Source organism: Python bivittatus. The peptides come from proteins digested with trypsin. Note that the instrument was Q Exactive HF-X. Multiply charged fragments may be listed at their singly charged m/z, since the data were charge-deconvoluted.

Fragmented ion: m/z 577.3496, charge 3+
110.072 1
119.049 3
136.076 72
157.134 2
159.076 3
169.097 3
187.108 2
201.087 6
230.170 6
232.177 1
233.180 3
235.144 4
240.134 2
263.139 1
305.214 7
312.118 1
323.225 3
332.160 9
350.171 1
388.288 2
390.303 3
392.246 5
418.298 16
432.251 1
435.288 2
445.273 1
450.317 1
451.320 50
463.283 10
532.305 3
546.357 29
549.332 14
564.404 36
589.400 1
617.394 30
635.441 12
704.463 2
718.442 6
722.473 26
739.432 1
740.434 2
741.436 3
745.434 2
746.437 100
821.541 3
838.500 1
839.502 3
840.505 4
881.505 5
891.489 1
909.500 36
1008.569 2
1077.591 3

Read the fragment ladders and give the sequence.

Since the precursor at m/z 577.3496 has charge 3+, its neutral mass is 1729.027 Da.

y series | from C-terminus | start H2O + H+ (19.018):
y1 451.320: +432.302 = K(+304.21)
y2 564.404: +113.084 = L/I
y3 635.441: +71.037 = A
y4 722.473: +87.032 = S
y5 821.541: +99.068 = V
Whole peptide (MH+) minus the last y ion: 908.49 = an unread stretch

b series, N-terminal end first, starting from the mass of a proton (1.007):
b1 418.298: +417.291 = L/I with the terminal +304.21
b2 546.357: +128.059 = Q
b3 617.394: +71.037 = A
b4 746.437: +129.043 = E
b5 909.500: +163.063 = Y
b6 1008.569: +99.069 = V

Result: [TMTpro]-IQAEYVSALK[TMTpro], 1729.027 Da (calculated). Caveat: nothing in these steps tells L from I.

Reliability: almost certain
Peak identities: [(451.320, "y1"), (564.404, "y2"), (635.441, "y3"), (722.473, "y4"), (821.541, "y5"), (418.298, "b1"), (546.357, "b2"), (617.394, "b3"), (746.437, "b4"), (909.500, "b5"), (1008.569, "b6"), (704.463, "y4-H2O"), (891.489, "b5-H2O"), (1077.591, "b7-H2O"), (390.303, "a1"), (589.400, "a3"), (718.442, "a4"), (881.505, "a5"), (159.076, "internal-SA"), (169.097, "internal-VS-H2O"), (187.108, "internal-VS"), (201.087, "internal-AE"), (235.144, "internal-YV-CO"), (263.139, "internal-YV"), (332.160, "internal-YVS-H2O"), (350.171, "internal-YVS"), (136.076, "immonium Y"), (305.214, "intact tag")]